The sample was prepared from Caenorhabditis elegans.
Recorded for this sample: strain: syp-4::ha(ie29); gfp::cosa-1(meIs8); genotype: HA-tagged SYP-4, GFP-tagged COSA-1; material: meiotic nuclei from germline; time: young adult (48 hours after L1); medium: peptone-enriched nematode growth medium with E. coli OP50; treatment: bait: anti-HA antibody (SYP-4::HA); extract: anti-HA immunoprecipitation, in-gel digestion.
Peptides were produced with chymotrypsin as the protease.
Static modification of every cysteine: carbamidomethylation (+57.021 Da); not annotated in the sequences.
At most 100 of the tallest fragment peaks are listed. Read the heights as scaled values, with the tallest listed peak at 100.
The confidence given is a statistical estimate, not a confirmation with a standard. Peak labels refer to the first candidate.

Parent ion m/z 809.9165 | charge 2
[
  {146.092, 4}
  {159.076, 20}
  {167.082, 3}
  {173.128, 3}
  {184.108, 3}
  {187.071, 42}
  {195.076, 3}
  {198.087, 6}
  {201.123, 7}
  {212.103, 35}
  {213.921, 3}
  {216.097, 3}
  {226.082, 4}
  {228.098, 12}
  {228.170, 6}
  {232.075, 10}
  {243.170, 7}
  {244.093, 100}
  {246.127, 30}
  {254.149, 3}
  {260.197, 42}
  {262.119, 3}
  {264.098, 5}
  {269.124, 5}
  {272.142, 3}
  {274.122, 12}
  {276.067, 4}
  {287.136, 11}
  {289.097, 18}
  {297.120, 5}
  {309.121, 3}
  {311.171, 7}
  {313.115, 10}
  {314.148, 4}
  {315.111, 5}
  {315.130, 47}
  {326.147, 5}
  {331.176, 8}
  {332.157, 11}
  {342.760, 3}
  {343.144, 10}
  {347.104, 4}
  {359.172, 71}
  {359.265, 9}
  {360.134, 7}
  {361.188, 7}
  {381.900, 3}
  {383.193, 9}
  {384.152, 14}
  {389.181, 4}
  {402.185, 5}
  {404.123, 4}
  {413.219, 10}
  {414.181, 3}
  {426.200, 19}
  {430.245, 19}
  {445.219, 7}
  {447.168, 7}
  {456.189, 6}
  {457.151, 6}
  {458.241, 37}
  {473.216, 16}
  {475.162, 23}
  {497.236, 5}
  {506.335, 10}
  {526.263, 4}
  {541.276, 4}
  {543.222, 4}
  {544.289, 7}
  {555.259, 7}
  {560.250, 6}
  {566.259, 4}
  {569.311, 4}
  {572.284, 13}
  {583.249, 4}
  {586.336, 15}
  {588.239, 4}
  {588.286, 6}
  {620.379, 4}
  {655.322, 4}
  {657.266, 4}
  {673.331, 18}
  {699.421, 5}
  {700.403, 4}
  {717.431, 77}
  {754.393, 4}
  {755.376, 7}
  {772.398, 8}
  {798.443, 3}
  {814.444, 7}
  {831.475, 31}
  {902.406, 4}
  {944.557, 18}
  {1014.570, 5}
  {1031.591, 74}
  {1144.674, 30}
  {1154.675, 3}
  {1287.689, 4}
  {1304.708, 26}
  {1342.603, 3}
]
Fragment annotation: y2 260.20, y3 359.27, y4 506.34, y5 620.38, y6 717.43, y7 831.48, y8 944.56, y9 1031.59, y10 1144.67, y11 1304.71, b2 187.07, b3 244.09, b4 315.13, b5 475.16, b9 902.41, y2-NH3 243.17, y6-NH3 700.40, y7-NH3 814.44, y9-NH3 1014.57, y11-NH3 1287.69, b3-H2O 226.08, b4-H2O 297.12, b5-H2O 457.15, b7-H2O 657.27, b13-NH3 1342.60, a2 159.08, a3 216.10, a4 287.14, a5 447.17, internal-IS-CO 173.13, internal-NP-CO 184.11, internal-IS 201.12, internal-NP 212.10, internal-VK 228.17, internal-AC 232.08, internal-CI-CO 246.13, internal-NF 262.12, internal-CI 274.12, internal-GAC 289.10, internal-NPN 326.15, internal-PNF 359.17, internal-AGAC 360.13, internal-NFV 361.19, internal-PNFV 458.24, internal-NPNF 473.22, internal-PNFVK 586.34
Matches:
1. DAGACISLNPNFVKL - confident
Chemical formula: C71H115N19O22S
Intensity explained: 73%
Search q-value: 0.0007
From protein: Glyceraldehyde-3-phosphate dehydrogenase 1 (gpd-1, P04970)
Location: 302-316
Organism: Caenorhabditis elegans
Observed mass: 1617.818 Da